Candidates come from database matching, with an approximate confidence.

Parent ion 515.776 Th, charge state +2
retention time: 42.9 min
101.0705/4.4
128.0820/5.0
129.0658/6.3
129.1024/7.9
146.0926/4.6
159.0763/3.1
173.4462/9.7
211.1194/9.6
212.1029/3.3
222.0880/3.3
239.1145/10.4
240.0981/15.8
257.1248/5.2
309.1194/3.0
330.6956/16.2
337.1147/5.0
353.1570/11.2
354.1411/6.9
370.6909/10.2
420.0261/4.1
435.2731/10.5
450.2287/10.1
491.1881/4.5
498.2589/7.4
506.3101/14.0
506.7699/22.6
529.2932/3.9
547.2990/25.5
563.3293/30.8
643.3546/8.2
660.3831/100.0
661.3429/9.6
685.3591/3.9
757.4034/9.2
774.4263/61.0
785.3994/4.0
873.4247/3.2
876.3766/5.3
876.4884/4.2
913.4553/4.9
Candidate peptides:
1. QQNPGAFRL	confident, 99%
PTMs: none
Molecular formula: C45H71N15O13
Calculated mass: 1029.5356 Da
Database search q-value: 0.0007
Neutral mass: 1029.537 Da
Residues whose order the peaks leave open: F7-R8
Assignments:
101.0705/4.4 [a1]
128.0820/5.0 [none]
129.0658/6.3 [int. GA]
129.1024/7.9 [none]
146.0926/4.6 [none]
159.0763/3.1 [none]
173.4462/9.7 [none]
211.1194/9.6 [none]
212.1029/3.3 [int. NP]
222.0880/3.3 [none]
239.1145/10.4 [b2-H2O]
240.0981/15.8 [b2-NH3]
257.1248/5.2 [b2]
309.1194/3.0 [none]
330.6956/16.2 [y6++]
337.1147/5.0 [none]
353.1570/11.2 [b3-H2O]
354.1411/6.9 [b3-NH3]
370.6909/10.2 [none]
420.0261/4.1 [none]
435.2731/10.5 [y3]
450.2287/10.1 [b8++]
491.1881/4.5 [none]
498.2589/7.4 [none]
506.3101/14.0 [y4]
506.7699/22.6 [precursor-H2O++]
529.2932/3.9 [none]
547.2990/25.5 [none]
563.3293/30.8 [y5]
643.3546/8.2 [y6-NH3]
660.3831/100.0 [y6]
661.3429/9.6 [none]
685.3591/3.9 [none]
757.4034/9.2 [y7-NH3]
774.4263/61.0 [y7]
785.3994/4.0 [none]
873.4247/3.2 [none]
876.3766/5.3 [none]
876.4884/4.2 [none]
913.4553/4.9 [none]

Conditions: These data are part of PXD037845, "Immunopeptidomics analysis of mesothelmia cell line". Organism of origin: Homo sapiens. Digestion: none; peptides measured without protease treatment. The data come from Orbitrap Fusion.